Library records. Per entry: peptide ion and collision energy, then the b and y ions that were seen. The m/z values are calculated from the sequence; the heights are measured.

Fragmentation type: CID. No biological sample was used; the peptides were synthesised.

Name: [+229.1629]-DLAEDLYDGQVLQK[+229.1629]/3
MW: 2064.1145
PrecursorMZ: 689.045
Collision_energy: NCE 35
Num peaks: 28
309.213 35 y_3(2+)
345.197 35 b_1
358.747 53 y_4(2+)
376.276 964 y_1
422.776 35 y_5(2+)
458.281 35 b_2
504.334 806 y_2
508.801 53 y_7(2+)
529.318 70 b_3
590.332 53 y_8(2+)
617.418 999 y_3
646.874 105 y_9(2+)
658.361 105 b_4
704.388 88 y_10(2+)
716.487 736 y_4
768.909 53 y_11(2+)
773.388 140 b_5
804.428 35 y_12(2+)
844.545 140 y_5
860.970 35 y_13(2+)
886.472 351 b_6
901.567 35 y_6
1016.594 35 y_7
1049.535 193 b_7
1164.562 70 b_8
1221.584 140 b_9
1349.642 70 b_10
1448.711 35 b_11

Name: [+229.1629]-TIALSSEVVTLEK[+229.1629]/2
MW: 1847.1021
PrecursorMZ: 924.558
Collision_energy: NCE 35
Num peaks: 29
331.218 292 b_1
376.276 877 y_1
444.302 487 b_2
459.297 73 y_6(2+)
505.318 439 y_2
515.339 853 b_3
567.334 49 y_8(2+)
618.402 414 y_3
628.423 779 b_4
667.392 73 y_10(2+)
702.911 122 y_11(2+)
715.455 439 b_5
719.450 999 y_4
759.453 244 y_12(2+)
802.487 463 b_6
818.518 731 y_5
917.587 219 y_6
931.530 390 b_7
1030.598 682 b_8
1046.630 268 y_7
1129.667 634 b_9
1133.661 463 y_8
1220.694 779 y_9
1230.714 244 b_10
1333.778 366 y_10
1343.798 97 b_11
1404.815 414 y_11
1472.841 317 b_12
1517.899 195 y_12

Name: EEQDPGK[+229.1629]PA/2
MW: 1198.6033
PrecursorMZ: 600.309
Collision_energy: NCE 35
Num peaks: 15
187.108 454 y_2
301.197 61 y_4(2+)
349.724 212 y_5(2+)
387.151 61 b_3
407.237 91 y_6(2+)
471.266 454 y_7(2+)
502.178 242 b_4
507.259 939 b_7(2+)
544.366 121 y_3
555.785 969 b_8(2+)
599.231 30 b_5
698.440 999 y_5
813.467 212 y_6
941.525 91 y_7
1013.510 787 b_7

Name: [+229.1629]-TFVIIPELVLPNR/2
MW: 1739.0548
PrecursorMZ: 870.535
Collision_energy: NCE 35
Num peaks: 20
331.218 100 b_1
386.215 60 y_3
478.286 240 b_2
499.299 60 y_4
577.355 480 b_3
598.367 30 y_5
690.439 649 b_4
711.451 260 y_6
803.523 749 b_5
840.494 20 y_7
937.547 999 y_8
1029.618 130 b_7
1050.631 400 y_9
1142.702 40 b_8
1163.715 490 y_10
1241.771 70 b_9
1262.783 210 y_11
1354.855 100 b_10
1409.851 220 y_12
1565.950 10 b_12

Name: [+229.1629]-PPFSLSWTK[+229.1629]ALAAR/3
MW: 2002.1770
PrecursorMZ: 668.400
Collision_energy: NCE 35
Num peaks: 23
317.193 33 y_3
430.277 100 y_4
480.314 100 y_7(2+)
501.314 200 y_5
571.344 100 b_3
616.869 200 y_9(2+)
658.376 200 b_4
673.411 67 y_10(2+)
716.927 166 y_11(2+)
751.942 300 b_9(2+)
771.460 200 b_5
787.461 633 b_10(2+)
790.462 133 y_12(2+)
838.988 999 y_13(2+)
844.003 266 b_11(2+)
858.492 266 b_6
879.521 699 b_12(2+)
915.040 599 b_13(2+)
959.620 233 y_7
1145.699 67 y_8
1232.731 100 y_9
1432.847 33 y_11
1676.969 33 y_13

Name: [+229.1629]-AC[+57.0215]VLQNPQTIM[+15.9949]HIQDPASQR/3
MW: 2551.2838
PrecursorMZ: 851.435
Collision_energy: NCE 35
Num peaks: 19
461.238 23 b_2
558.299 999 y_5
560.306 46 b_3
656.327 23 y_11(2+)
673.390 139 b_4
770.880 23 y_13(2+)
801.385 325 y_7
819.918 302 b_12(2+)
914.469 116 y_8
915.492 302 b_6
998.003 558 b_15(2+)
1051.528 116 y_9
1140.603 46 b_8
1189.593 70 b_19(2+)
1198.563 139 y_10
1241.651 23 b_9
1311.647 23 y_11
1354.735 46 b_10
1501.770 46 b_11

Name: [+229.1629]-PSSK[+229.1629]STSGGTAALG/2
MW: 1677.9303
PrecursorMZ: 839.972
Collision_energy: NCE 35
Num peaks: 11
567.332 30 b_7(2+)
595.843 20 b_8(2+)
624.353 40 b_9(2+)
674.877 150 b_10(2+)
710.396 509 b_11(2+)
745.914 999 b_12(2+)
802.456 549 b_13(2+)
821.400 20 y_10
858.545 10 b_4
1046.625 10 b_6
1133.657 10 b_7